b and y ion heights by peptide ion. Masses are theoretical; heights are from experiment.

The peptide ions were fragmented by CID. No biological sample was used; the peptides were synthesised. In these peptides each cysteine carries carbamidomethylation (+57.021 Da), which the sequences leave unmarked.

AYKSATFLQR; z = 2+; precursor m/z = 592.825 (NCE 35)
175.119 = 1% = y1+
235.108 = 2% = b2+
303.178 = 3% = y2+
363.203 = 4% = b3+
416.262 = 6% = y3+
450.235 = 9% = b4+
475.775 = 58% = y8++
521.272 = 8% = b5+
557.306 = 8% = y9++
563.330 = 10% = y4+
622.320 = 4% = b6+
664.378 = 24% = y5+
735.415 = 32% = y6+
769.388 = 3% = b7+
822.447 = 100% = y7+
882.472 = 2% = b8+
950.542 = 12% = y8+
1010.531 = 3% = b9+

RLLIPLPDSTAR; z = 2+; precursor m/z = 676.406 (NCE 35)
270.192 = 2% = b2+
347.204 = 1% = y3+
383.277 = 6% = b3+
434.236 = 82% = y4+
496.361 = 18% = b4+
541.814 = 4% = y10++
549.263 = 2% = y5+
553.832 = 3% = b10++
589.351 = 2% = b11++
593.413 = 3% = b5+
598.356 = 1% = y11++
646.315 = 9% = y6+
706.497 = 19% = b6+
759.400 = 2% = y7+
803.550 = 2% = b7+
856.452 = 32% = y8+
918.577 = 100% = b8+
969.536 = 6% = y9+
1005.609 = 2% = b9+
1082.620 = 8% = y10+
1106.657 = 4% = b10+
1177.694 = 12% = b11+
1195.704 = 16% = y11+

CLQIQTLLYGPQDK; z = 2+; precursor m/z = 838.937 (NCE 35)
262.140 = 2% = y2+
274.122 = 4% = b2+
402.181 = 18% = b3+
487.251 = 31% = y4+
515.265 = 11% = b4+
544.273 = 100% = y5+
643.323 = 7% = b5+
702.380 = 4% = y12++
707.336 = 58% = y6+
744.371 = 7% = b6+
820.420 = 46% = y7+
857.455 = 11% = b7+
933.504 = 18% = y8+
970.539 = 30% = b8+
1034.552 = 31% = y9+
1133.602 = 58% = b9+
1162.610 = 35% = y10+
1190.624 = 26% = b10+
1275.694 = 22% = y11+
1403.753 = 13% = y12+
1415.735 = 2% = b12+
1530.762 = 2% = b13+

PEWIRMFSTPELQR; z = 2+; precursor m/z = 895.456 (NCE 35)
413.182 = 5% = b3+
416.262 = 16% = y3+
526.266 = 2% = b4+
574.781 = 1% = b9++
632.827 = 3% = y10++
642.357 = 16% = y5+
682.367 = 10% = b5+
687.829 = 3% = b11++
689.369 = 3% = y11++
743.405 = 7% = y6+
744.371 = 2% = b12++
782.409 = 100% = y12++
808.401 = 2% = b13++
813.408 = 7% = b6+
830.437 = 15% = y7+
846.930 = 3% = y13++
960.476 = 7% = b7+
977.505 = 14% = y8+
1047.508 = 4% = b8+
1108.546 = 28% = y9+
1148.556 = 15% = b9+
1264.647 = 1% = y10+
1374.651 = 28% = b11+
1487.735 = 5% = b12+
1615.794 = 11% = b13+

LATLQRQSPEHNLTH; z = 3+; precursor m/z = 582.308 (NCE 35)
185.128 = 4% = b2+
257.124 = 3% = y2+
286.176 = 4% = b3+
311.159 = 7% = y5++
342.214 = 1% = b6++
370.208 = 2% = y3+
406.243 = 2% = b7++
424.206 = 15% = y7++
449.759 = 4% = b8++
467.723 = 4% = y8++
484.251 = 7% = y4+
498.285 = 1% = b9++
527.319 = 1% = b5+
562.807 = 5% = b10++
609.802 = 9% = y10++
621.310 = 9% = y5+
631.336 = 7% = b11++
673.832 = 22% = y11++
683.420 = 2% = b6+
688.357 = 11% = b12++
730.374 = 37% = y12++
744.900 = 18% = b13++
750.353 = 7% = y6+
780.898 = 100% = y13++
795.423 = 61% = b14++
811.478 = 4% = b7+
816.416 = 27% = y14++
847.406 = 19% = y7+
898.510 = 10% = b8+
934.438 = 3% = y8+
1124.606 = 3% = b10+

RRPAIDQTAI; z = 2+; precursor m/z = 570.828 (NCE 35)
203.139 = 1% = y2+
297.695 = 2% = b5++
313.210 = 4% = b2+
355.209 = 100% = b6++
410.262 = 2% = b3+
419.238 = 5% = b7++
432.245 = 8% = y4+
469.762 = 9% = b8++
505.281 = 12% = b9++
547.272 = 2% = y5+
594.383 = 2% = b5+
709.410 = 27% = b6+
828.446 = 5% = y8+
984.547 = 1% = y9+